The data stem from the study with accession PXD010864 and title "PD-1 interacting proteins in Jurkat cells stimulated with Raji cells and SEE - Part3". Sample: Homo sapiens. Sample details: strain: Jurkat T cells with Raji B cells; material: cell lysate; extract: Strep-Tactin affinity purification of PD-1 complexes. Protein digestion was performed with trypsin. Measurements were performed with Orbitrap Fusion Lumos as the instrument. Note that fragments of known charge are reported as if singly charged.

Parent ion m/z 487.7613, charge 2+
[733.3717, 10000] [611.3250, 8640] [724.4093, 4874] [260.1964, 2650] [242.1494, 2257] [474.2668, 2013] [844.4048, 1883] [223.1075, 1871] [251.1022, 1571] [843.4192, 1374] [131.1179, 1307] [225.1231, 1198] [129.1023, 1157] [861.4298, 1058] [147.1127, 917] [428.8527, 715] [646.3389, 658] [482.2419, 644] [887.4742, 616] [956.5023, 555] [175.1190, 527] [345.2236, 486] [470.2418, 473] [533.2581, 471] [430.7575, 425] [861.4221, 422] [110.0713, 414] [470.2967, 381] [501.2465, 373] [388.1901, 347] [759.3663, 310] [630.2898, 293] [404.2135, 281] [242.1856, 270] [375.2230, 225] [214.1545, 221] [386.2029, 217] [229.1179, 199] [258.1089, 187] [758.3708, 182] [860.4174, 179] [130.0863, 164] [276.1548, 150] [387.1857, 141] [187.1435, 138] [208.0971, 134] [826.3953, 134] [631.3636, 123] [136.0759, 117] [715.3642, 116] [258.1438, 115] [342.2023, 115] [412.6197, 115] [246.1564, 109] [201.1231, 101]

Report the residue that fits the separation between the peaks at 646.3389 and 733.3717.
Peak-to-peak difference 87.0328; matches serine (S), residue mass 87.0320.

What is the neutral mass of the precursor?
The value is 973.508 Da, the product of (m/z − 1.00728) and 2.

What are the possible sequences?
LQSLEQEK [99%]

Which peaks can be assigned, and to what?
- y1-18, 129.1023
- y1-17, 130.0863
- y1, 147.1127
- a2, 214.1545
- b2-17, 225.1231
- b2, 242.1494
- y2-18, 258.1438
- y2, 276.1548
- y3-18, 386.2029
- y3-17, 387.1857
- y3, 404.2135
- y4, 533.2581
- y5, 646.3389
- y6-18, 715.3642
- y6, 733.3717
- y7-18, 843.4192
- y7-17, 844.4048
- y7, 861.4298

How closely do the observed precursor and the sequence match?
The computed m/z is 487.7613; the error is therefore 0.0 ppm.

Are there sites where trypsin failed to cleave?
None were missed.